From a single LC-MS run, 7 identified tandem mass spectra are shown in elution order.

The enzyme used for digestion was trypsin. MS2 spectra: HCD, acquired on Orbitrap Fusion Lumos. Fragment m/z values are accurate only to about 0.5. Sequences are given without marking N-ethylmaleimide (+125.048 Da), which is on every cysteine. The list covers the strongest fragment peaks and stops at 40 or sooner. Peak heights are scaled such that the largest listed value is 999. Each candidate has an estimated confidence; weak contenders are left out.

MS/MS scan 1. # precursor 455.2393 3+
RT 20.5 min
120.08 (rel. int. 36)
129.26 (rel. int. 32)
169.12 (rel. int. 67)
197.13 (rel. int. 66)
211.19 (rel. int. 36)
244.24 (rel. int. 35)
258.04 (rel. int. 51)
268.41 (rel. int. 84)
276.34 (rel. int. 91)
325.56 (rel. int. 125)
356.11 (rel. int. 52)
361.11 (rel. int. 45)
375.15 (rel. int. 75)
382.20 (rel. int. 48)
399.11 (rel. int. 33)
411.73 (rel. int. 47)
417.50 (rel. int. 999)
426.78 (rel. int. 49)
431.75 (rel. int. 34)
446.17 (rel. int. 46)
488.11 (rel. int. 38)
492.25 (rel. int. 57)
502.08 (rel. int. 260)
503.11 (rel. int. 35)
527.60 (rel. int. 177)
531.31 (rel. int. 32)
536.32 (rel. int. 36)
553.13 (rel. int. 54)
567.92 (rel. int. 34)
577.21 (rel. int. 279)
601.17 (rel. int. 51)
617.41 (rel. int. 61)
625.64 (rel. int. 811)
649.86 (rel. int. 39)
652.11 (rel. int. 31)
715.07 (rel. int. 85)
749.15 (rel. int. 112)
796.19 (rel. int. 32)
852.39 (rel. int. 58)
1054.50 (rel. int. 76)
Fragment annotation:
  276.34 y2
  502.08 y4
  601.17 y5
  715.07 y6
  852.39 y7
  426.78 y7(2+)
  492.25 y8(2+)
  1054.50 y9
  527.60 y9(2+)
  577.21 y10(2+)
  625.64 y11(2+)
  417.50 y11(3+)
  211.19 b2
  325.56 b6(2+)
  382.20 b7(2+)
  431.75 b8(2+)
  258.04 y2-18
  503.11 y4 iso1
Top hit: IPVAMHNVPEEK, almost certain
Monoisotopic mass: 1362.6966 Da
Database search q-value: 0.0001

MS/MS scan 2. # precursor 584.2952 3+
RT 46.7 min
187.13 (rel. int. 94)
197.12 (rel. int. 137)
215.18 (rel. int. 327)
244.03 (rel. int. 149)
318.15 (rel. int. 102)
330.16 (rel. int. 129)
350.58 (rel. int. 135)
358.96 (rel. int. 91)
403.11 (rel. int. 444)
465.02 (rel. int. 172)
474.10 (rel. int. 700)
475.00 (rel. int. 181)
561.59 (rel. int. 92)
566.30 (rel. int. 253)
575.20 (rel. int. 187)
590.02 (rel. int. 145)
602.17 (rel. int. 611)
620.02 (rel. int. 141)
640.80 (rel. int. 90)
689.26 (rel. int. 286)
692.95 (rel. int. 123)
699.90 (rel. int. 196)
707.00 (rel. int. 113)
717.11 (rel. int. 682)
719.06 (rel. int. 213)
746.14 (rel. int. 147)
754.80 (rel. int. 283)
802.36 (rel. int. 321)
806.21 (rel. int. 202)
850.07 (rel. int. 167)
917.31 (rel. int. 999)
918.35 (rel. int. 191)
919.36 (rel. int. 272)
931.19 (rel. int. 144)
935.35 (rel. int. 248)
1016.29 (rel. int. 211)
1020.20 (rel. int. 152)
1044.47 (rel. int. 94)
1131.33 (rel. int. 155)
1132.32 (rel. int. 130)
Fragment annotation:
  403.11 y3
  474.10 y4
  602.17 y5
  717.11 y6
  358.96 y6(2+)
  931.19 y8
  1044.47 y9
  640.80 y11(2+)
  754.80 y13(2+)
  935.35 b8
  575.20 b10(2+)
  689.26 b6-18
  566.30 b10-18(2+)
  215.18 a2
  802.36 b7-18 or y14-18(2+)
  475.00 y4 iso1
Top hit: EIEVHVIDVDQANNR, almost certain
Monoisotopic mass: 1749.8646 Da
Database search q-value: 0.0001

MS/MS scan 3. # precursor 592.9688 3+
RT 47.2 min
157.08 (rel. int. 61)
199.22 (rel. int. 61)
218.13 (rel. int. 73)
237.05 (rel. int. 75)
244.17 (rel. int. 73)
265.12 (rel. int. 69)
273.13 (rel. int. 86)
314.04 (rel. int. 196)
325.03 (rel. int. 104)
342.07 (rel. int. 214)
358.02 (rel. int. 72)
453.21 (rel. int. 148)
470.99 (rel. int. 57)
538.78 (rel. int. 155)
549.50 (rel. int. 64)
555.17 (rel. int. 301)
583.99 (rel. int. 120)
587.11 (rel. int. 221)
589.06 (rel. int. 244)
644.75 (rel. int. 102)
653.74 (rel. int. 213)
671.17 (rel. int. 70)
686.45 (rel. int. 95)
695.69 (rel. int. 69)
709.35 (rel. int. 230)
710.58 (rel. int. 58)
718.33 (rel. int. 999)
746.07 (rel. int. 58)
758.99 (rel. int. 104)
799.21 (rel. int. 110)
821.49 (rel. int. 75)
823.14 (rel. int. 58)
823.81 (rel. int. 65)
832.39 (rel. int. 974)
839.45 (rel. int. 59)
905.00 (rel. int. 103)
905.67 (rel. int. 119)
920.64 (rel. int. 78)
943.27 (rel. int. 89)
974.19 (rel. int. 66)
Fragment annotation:
  218.13 y2
  905.67 y8
  538.78 y10(2+)
  653.74 y12(2+)
  718.33 y13(2+)
  832.39 y14(2+)
  342.07 b2
  470.99 b3
  709.35 y13-18(2+)
  314.04 a2 or y3-17
  453.21 b3-18 or y8(2+)
  555.17 y14(3+) or y5-17
  587.11 precursor-18(3+)
Top hit: ICEETGNPHVQLLAK, almost certain
Monoisotopic mass: 1775.8876 Da
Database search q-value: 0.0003

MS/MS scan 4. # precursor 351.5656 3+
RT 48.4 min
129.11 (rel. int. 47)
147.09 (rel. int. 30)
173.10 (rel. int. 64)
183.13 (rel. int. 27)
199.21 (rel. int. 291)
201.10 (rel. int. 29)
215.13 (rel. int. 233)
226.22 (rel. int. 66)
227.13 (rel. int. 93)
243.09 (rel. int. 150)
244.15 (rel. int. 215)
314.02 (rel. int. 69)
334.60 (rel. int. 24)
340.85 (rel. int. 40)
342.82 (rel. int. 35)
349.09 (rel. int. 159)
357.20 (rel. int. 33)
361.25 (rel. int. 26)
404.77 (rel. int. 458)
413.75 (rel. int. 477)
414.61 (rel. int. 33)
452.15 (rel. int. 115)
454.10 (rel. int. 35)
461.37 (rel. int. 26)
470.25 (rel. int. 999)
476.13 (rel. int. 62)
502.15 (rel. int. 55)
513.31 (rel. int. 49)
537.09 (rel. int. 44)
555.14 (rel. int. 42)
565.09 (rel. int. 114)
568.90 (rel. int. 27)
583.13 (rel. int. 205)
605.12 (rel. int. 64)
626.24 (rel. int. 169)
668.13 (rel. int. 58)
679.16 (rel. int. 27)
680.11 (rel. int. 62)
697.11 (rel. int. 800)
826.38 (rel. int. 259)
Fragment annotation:
  147.09 y1
  244.15 y2
  357.20 y3
  513.31 y4
  626.24 y5
  697.11 y6
  826.38 y7
  413.75 y7(2+)
  470.25 y8(2+)
  227.13 b2
  129.11 y1-18
  199.21 a2
  349.09 y6(2+) or b6(2+)
  404.77 y7-18(2+) or b7(2+)
Top hit: ILEALRIPK, almost certain
Monoisotopic mass: 1051.6754 Da
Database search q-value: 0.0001

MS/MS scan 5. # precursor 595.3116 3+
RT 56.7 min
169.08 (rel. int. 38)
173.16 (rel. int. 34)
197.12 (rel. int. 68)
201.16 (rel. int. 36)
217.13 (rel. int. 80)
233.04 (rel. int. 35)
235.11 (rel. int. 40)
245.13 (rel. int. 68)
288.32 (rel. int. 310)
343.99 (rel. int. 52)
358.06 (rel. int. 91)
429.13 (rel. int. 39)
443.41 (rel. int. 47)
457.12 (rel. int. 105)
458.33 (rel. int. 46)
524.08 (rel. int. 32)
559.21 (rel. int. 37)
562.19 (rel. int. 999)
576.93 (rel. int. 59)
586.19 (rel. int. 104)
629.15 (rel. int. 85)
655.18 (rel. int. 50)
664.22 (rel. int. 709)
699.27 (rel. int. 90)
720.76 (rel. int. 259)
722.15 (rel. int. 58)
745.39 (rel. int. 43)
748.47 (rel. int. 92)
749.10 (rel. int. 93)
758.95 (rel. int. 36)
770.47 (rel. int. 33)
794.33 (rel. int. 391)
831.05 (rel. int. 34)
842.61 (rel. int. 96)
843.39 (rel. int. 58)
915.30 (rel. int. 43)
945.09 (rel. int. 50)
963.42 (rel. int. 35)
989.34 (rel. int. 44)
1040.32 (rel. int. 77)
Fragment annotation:
  288.32 y2
  629.15 y5
  915.30 y8
  664.22 y12(2+)
  720.76 y13(2+)
  794.33 y14(2+)
  842.61 y15(2+)
  562.19 y15(3+)
  197.12 b2
  343.99 b3
  457.12 b4
  749.10 b14(2+)
  655.18 y12-18(2+)
  169.08 a2
Top hit: VPFLPAEDGTKPEDIR, highly likely
Monoisotopic mass: 1782.9152 Da
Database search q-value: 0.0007

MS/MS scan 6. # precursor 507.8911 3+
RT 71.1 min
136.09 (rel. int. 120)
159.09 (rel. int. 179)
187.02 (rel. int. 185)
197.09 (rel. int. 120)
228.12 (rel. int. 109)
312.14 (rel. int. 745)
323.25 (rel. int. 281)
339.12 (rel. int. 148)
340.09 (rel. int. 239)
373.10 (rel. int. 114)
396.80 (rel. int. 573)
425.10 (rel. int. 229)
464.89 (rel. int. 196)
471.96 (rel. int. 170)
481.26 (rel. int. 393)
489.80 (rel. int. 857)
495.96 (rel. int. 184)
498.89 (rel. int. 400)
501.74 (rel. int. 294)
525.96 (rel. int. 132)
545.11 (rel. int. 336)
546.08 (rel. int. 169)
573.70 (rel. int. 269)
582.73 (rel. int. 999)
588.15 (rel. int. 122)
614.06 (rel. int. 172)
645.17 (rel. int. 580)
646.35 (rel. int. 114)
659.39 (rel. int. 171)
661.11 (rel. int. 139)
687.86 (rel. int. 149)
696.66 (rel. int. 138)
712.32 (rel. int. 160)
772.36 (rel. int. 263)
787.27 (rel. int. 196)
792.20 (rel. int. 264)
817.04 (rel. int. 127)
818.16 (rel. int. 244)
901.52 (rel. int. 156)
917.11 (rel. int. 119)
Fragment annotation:
  312.14 y2
  425.10 y3
  588.15 y4
  645.17 y5
  323.25 y5(2+)
  792.20 y6
  396.80 y6(2+)
  489.80 y7(2+)
  582.73 y9(2+)
  696.66 y10(2+)
  464.89 y10(3+)
  687.86 y10-18(2+)
  525.96 b4-18
  136.09 Imm-Y
  159.09 Imm-W
  646.35 y5 iso1
Top hit: ECGEWFGYLHR, almost certain
Monoisotopic mass: 1520.6507 Da
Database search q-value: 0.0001

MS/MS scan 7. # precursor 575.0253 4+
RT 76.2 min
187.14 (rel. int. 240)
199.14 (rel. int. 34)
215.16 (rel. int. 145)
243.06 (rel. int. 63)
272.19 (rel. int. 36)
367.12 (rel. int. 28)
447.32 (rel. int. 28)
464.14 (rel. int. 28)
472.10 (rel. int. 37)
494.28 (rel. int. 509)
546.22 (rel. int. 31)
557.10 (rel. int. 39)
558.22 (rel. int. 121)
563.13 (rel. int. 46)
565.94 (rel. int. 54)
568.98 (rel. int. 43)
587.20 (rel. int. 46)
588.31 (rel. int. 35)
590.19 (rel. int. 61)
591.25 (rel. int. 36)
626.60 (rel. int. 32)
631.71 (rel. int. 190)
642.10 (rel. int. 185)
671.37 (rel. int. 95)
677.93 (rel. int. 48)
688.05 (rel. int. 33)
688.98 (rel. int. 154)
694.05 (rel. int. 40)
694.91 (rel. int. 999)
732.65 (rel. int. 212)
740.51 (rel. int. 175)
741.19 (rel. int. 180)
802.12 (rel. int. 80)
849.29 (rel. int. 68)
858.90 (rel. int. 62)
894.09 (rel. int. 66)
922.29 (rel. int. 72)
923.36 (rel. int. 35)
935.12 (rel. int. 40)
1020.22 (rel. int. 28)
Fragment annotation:
  464.14 y4
  472.10 y8(2+)
  558.22 y10(2+)
  631.71 y11(2+)
  671.37 y17(3+)
  694.91 y18(3+)
  732.65 y19(3+)
  215.16 b2
  922.29 b8
  546.22 y5-17
  187.14 a2 or b4(2+)
  923.36 b8 iso1
Top hit: TLASHALCIFGDHQDVMSAR, almost certain
Monoisotopic mass: 2296.0729 Da
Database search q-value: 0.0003